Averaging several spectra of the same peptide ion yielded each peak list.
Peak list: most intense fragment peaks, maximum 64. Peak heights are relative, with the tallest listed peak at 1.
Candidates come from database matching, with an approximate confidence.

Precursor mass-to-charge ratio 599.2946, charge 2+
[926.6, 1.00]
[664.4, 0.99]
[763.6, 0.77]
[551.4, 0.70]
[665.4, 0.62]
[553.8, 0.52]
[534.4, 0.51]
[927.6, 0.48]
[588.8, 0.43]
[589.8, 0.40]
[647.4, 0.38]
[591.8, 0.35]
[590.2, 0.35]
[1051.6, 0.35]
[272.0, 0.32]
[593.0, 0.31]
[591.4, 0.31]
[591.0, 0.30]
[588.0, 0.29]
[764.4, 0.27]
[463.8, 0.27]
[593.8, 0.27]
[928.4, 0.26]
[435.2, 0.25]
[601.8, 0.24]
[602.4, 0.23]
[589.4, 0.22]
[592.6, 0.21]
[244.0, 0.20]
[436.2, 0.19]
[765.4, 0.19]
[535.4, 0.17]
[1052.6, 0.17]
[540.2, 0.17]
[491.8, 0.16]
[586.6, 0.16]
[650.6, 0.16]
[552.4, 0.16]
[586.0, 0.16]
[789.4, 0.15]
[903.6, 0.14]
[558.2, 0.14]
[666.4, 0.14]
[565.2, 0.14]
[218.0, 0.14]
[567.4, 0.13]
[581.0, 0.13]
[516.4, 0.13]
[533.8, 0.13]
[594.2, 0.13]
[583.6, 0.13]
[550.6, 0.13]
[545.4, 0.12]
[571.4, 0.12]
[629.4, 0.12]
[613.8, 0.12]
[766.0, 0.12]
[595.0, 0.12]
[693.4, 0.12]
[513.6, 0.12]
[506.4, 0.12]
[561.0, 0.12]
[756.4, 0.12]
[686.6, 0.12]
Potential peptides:
1. DGVYVLDM(+15.99)AAK [0.99]
Molecular formula: C52H84N12O18S
Cleavages seen: 6 of 10
Peak annotations: 435.2 b4, 463.8 y8++, 506.4 a5, 513.6 y9++, 516.4 b5-H2O, 534.4 b5, 535.4 b5 13C, 551.4 y5, 552.4 y5 13C, 590.2 p-H2O++, 629.4 b6-H2O, 647.4 b6, 664.4 y6, 763.6 y7, 764.4 y7 13C, 926.6 y8, 927.6 y8 13C, 1051.6 b10, 1052.6 b10 13C

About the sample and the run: Sampled organism(s): Danio rerio. Fragmentation | CID. Fragments were measured at unit resolution, so match them within 0.5 m/z.